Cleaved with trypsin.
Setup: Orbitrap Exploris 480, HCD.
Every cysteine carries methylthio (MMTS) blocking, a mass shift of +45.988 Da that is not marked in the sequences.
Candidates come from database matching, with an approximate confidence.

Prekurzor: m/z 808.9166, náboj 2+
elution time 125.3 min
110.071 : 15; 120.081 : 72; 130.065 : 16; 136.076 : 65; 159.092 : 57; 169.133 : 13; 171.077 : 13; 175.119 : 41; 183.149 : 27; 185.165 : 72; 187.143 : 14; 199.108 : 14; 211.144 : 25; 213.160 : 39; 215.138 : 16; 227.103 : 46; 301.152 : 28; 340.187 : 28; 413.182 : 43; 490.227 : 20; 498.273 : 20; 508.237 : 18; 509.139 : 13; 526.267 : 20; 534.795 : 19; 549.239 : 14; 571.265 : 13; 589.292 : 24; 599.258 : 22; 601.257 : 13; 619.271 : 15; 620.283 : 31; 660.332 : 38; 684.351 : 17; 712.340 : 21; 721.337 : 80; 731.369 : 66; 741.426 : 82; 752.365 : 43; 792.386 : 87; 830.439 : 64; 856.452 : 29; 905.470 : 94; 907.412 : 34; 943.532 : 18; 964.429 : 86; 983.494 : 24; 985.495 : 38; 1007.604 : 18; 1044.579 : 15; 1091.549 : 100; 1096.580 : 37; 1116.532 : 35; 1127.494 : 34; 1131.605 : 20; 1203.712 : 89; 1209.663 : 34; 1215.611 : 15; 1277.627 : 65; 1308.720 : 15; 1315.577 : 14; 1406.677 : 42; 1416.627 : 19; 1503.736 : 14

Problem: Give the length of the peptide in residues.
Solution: It has 13 residues.

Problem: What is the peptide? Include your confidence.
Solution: IPEWWLANVACLR
Certainty: fairly high, 90%
Could also be: none

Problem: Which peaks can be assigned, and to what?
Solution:
mz,ion
175.119,y1
508.237,y4
792.386,y7
905.470,y8
1091.549,y9
1277.627,y10
1406.677,y11
1503.736,y12
752.365,y12++
211.144,b2
340.187,b3
526.267,b4
712.340,b5
490.227,y4-H2O
183.149,a2
498.273,a4
684.351,a5
413.182,int. PEW
599.258,int. PEWW
159.092,immonium W